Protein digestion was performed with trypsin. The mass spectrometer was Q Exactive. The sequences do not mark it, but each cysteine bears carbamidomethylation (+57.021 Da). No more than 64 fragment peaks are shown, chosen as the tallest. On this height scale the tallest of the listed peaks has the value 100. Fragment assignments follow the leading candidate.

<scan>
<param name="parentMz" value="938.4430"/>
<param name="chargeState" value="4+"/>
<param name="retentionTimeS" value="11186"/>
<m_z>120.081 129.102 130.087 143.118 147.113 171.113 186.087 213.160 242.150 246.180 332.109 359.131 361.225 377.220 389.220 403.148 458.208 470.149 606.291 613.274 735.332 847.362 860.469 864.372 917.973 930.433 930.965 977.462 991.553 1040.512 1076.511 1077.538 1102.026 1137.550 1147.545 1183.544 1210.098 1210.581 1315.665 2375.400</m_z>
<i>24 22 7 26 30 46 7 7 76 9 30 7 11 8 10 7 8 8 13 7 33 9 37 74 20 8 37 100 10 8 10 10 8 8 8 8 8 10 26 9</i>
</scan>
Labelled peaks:
* 147.113 = y1
* 246.180 = y2
* 377.220 = y3
* 606.291 = y5
* 735.332 = y6
* 864.372 = y7
* 977.462 = y8
* 1076.511 = y9
* 1147.545 = y10
* 930.965 = y17^2
* 130.087 = y1-NH3
* 847.362 = y7-NH3
* 129.102 = a2
* 143.118 = int(VA-CO)
* 171.113 = int(VA)
* 213.160 = int(VL)
* 458.208 = int(PTCV)
* 120.081 = immonium F
Candidate: GVAFPTCVSVNNTVCHFSPLATDEAVLEENDMVK, 90%
Formula: C161H252N42O55S3
Monoisotopic mass: 3749.7375 Da
Intensity explained: 59%